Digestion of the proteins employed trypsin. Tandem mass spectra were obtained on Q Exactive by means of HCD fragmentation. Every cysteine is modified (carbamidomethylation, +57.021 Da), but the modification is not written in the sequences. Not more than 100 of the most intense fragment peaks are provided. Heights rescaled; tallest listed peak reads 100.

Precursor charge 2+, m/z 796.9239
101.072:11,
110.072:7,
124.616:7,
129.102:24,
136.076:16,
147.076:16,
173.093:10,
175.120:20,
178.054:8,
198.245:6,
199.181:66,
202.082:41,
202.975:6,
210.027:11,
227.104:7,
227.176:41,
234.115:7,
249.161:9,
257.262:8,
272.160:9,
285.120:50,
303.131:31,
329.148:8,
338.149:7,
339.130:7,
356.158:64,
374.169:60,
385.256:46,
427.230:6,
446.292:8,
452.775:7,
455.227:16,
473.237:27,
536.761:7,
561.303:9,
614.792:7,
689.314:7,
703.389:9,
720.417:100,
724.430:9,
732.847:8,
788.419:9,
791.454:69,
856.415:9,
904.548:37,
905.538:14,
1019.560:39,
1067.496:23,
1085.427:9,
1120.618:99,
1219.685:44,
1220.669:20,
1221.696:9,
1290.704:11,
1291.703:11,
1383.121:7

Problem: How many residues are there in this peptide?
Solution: The peptide is 15 residues long.

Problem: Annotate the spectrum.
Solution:
imm H	110.07
int. TA	173.09
y1	175.12
b2	202.08
int. TAV	272.16
b3-H2O	285.12
b3	303.13
b4-H2O	356.16
b4	374.17
y3	385.26
y8^2	452.78
b5-H2O	455.23
b5	473.24
b7	689.31
y6-NH3	703.39
y6	720.42
prec-NH3^2	788.42
y7	791.45
b9-NH3	856.42
y8	904.55
y9	1019.56
y10	1120.62
y11	1219.69
y12	1290.70
y12 M+1	1291.70

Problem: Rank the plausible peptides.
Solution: {"SNTAVTDLAPTHPIR": "99%"}

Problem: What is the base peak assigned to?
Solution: The m/z 720.417 peak is y6, meaning the last 6 residues (PTHPIR), charge 1+.